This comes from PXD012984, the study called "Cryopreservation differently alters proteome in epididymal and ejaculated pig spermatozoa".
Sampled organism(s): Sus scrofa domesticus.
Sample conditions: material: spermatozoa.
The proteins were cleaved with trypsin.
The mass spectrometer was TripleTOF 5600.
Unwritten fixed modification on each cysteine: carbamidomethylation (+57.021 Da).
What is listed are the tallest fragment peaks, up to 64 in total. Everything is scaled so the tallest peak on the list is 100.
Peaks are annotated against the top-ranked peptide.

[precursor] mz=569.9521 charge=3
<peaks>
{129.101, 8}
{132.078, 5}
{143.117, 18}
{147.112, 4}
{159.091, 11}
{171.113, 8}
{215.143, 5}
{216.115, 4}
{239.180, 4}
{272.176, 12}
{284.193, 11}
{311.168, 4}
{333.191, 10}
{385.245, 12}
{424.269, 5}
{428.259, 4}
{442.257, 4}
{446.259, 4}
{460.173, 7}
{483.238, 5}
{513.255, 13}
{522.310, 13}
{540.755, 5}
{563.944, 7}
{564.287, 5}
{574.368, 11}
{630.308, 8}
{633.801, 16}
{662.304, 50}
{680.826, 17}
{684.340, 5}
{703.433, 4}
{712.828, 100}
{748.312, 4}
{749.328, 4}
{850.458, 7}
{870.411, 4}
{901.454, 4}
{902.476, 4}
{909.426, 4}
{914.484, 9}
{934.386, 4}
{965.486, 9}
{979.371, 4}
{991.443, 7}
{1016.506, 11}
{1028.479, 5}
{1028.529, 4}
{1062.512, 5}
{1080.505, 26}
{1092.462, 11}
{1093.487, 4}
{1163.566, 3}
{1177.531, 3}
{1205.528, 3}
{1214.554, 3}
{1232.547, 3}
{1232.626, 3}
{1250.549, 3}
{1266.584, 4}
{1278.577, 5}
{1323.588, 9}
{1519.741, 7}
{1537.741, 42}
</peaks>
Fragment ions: 147.112 (y1 +K), 333.191 (y2 +W), 574.368 (y4 +KL), 850.458 (y6 +M[+15.9949]E), 965.486 (y7 +D), 483.238 (y7(2+)), 1080.505 (y8 +D), 540.755 (y8(2+)), 1266.584 (y9 +W), 633.801 (y9(2+)), 1323.588 (y10 +G), 662.304 (y10(2+)), 712.828 (y11(2+) +T), 1537.741 (y12 +I), 171.113 (b2 +GL), 284.193 (b3 +I), 385.245 (b4 +T), 129.101 (y1-H2O), 1016.506 (y8-CH4SO), 1062.512 (y8-H2O), 630.308 (y10-CH4SO(2+)), 680.826 (y11-CH4SO(2+)), 1519.741 (y12-H2O), 143.117 (a2), 563.944 (parent-H2O(3+)), 564.287 (parent-NH3(3+)), 159.091 (Imm-W)
Proposed peptides:
#1 GLITGWDDM[+15.9949]EKLWK	99%
Elemental formula: C78H118N18O23S; Error: +0.4 ppm; Intensity explained: 69%; Backbone bonds with an ion: 10 of 13; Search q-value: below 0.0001